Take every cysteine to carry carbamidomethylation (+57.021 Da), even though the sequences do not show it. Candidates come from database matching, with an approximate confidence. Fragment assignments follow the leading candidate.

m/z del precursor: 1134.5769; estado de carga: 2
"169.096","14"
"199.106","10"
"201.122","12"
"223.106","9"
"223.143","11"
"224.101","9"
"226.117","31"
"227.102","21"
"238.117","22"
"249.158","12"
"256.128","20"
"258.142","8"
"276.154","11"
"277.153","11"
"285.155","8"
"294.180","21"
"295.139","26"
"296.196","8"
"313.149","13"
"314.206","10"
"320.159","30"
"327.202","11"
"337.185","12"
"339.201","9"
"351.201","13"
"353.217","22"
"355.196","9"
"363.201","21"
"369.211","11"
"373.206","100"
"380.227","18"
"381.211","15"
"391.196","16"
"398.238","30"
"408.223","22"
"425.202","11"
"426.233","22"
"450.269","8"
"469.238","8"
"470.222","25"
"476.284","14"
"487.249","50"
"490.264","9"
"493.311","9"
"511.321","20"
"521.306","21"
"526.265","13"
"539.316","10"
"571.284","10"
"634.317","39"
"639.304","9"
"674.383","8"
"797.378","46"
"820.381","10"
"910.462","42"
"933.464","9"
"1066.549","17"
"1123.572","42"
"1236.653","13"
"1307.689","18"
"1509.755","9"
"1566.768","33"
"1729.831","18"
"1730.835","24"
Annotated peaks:
m/z 276.154: y2 +EK
m/z 373.206: y3 +P
m/z 487.249: y4 +N
m/z 634.317: y5 +F
m/z 797.378: y6 +Y
m/z 910.462: y7 +L
m/z 1066.549: y9 +GV
m/z 1123.572: y10 +G
m/z 1236.653: y11 +L
m/z 1307.689: y12 +A
m/z 1509.755: y14 +SD
m/z 1566.768: y15 +G
m/z 1729.831: y16 +Y
m/z 226.117: b3 +GPA
m/z 313.149: b4 +S
m/z 426.233: b5 +L
m/z 539.316: b6 +L
m/z 258.142: y2-18
m/z 355.196: y3-18
m/z 469.238: y4-18
m/z 470.222: y4-17
m/z 295.139: b4-18
m/z 408.223: b5-18
m/z 521.306: b6-18
m/z 285.155: a4
m/z 398.238: a5
m/z 511.321: a6
m/z 169.096: PA internal
m/z 199.106: PE-28 internal
m/z 201.122: SL internal
m/z 227.102: PE internal
m/z 238.117: PAS-18 internal
m/z 249.158: LY-28 internal
m/z 256.128: PAS internal
m/z 277.153: LY internal
m/z 296.196: SLL-18 internal
m/z 314.206: SLL internal
m/z 327.202: LGGV internal
m/z 369.211: PASL internal
m/z 1730.835: y16 13C
Suggested sequence: GPASLLYGSDALGGVLYFNPEK
Posterior probability: 99%
Modifications: none | Chemical formula: C105H158N24O32 | Mass error: -3.6 ppm | Share of listed intensity explained: 74% | Cleavages seen: 16 of 21 | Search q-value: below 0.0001 | Source protein: SusC-like TonB-dependent receptor (Fjoh_1314, A5FKB8) | Residues: 205-226 | Species: Flavobacterium johnsoniae | Residues whose order the peaks leave open: G1-A3, S9-D10, G14-V15, E21-K22

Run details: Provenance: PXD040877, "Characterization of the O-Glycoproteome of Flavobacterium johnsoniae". Taxon: Flavobacterium johnsoniae UW101. Conditions of this sample: strain: UW101; material: soluble fraction; extract: SDS-PAGE gel bands, trypsin digest. Proteins were cut into peptides with trypsin. Run on Orbitrap Fusion Lumos.